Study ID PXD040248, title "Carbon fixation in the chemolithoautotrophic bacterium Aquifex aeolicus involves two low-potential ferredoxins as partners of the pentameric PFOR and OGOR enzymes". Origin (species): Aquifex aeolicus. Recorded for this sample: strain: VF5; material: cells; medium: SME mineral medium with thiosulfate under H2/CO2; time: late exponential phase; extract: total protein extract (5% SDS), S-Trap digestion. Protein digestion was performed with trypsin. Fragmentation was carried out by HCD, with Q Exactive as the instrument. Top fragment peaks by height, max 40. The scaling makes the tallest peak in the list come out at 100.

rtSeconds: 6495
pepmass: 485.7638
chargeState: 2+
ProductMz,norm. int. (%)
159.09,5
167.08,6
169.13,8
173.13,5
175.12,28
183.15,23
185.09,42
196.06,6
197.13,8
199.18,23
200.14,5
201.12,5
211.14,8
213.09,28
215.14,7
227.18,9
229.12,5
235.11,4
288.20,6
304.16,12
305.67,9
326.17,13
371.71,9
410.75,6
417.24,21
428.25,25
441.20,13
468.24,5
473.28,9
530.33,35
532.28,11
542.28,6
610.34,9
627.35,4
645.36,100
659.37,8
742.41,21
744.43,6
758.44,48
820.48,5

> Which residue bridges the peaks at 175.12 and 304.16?
A residue mass of 129.04, that of glutamate (E), matches the observed gap of 129.04.

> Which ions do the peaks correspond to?
175.12: y1, 183.15: internal PL-28, 185.09: a2, 199.18: internal II-28, 201.12: internal LD-28, 211.14: internal PL, 213.09: b2, 227.18: internal II, 229.12: internal LD, 304.16: y2, 326.17: b3, 417.24: y3, 428.25: y7(2+), 441.20: b4, 530.33: y4, 645.36: y5, 758.44: y6

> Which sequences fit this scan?
DPLDIIER
P(correct): 0.99

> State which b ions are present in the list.
b2, b3 and b4.